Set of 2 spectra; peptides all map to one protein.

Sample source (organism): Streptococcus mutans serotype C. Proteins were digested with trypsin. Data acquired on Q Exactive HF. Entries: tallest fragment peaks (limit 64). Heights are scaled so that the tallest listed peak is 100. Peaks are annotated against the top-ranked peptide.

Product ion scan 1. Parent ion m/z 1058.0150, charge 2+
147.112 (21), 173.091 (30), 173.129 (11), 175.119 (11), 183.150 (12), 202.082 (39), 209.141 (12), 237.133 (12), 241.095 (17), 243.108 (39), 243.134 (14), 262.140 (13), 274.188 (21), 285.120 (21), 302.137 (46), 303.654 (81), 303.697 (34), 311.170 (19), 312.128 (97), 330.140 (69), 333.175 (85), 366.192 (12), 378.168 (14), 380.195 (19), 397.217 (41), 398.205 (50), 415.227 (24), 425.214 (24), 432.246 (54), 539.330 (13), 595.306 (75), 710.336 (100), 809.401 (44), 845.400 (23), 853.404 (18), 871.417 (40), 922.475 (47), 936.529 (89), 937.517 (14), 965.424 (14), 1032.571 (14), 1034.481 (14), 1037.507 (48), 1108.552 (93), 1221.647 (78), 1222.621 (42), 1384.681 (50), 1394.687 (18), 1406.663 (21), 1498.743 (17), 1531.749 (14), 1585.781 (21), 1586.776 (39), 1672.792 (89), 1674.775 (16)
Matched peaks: 147.112 is y1; 262.140 is y2; 333.175 is y3; 432.246 is y4; 595.306 is y5; 710.336 is y6; 809.401 is y7; 922.475 is y8; 1037.507 is y9; 1108.552 is y10; 1221.647 is y11; 1384.681 is y12; 1498.743 is y13; 1585.781 is y14; 1672.792 is y15; 243.108 is b3; 330.140 is b4; 312.128 is b4-H2O; 425.214 is b5-H2O; 202.082 is internal NS; 378.168 is internal VDY; 1586.776 is y14 isotope
Best hit: AGNSISSNYLADLVDYVADK
ID confidence: 99%

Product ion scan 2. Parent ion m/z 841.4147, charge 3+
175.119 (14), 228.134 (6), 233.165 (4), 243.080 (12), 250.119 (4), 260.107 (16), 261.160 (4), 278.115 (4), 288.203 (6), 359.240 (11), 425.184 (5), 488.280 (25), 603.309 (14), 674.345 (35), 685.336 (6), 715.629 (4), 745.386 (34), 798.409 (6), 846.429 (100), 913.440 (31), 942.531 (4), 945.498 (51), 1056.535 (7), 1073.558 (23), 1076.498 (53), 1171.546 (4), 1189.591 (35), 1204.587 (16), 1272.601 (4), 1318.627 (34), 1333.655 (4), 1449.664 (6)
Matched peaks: 175.119 is y1; 288.203 is y2; 359.240 is y3; 488.280 is y4; 603.309 is y5; 674.345 is y6; 745.386 is y7; 846.429 is y8; 945.498 is y9; 1073.558 is y10; 1204.587 is y11; 1333.655 is y12; 261.160 is b2; 685.336 is b6; 798.409 is b7; 913.440 is b8; 1076.498 is b9; 1189.591 is b10; 1318.627 is b11; 1449.664 is b12; 1056.535 is y10-NH3; 233.165 is a2; 228.134 is internal QV; 260.107 is internal MQ
Best hit: FLASHELDYIQ[Deamidated]MQVTAADEALR
ID confidence: 95%

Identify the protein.
Glucose-6-phosphate isomerase (pgi, Q9X670).

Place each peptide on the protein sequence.
FLASHELDYIQMQVTAADEALR (15-36), AGNSISSNYLADLVDYVADK (117-136).

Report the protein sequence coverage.
They cover 9% of the protein, 42 of its 449 residues.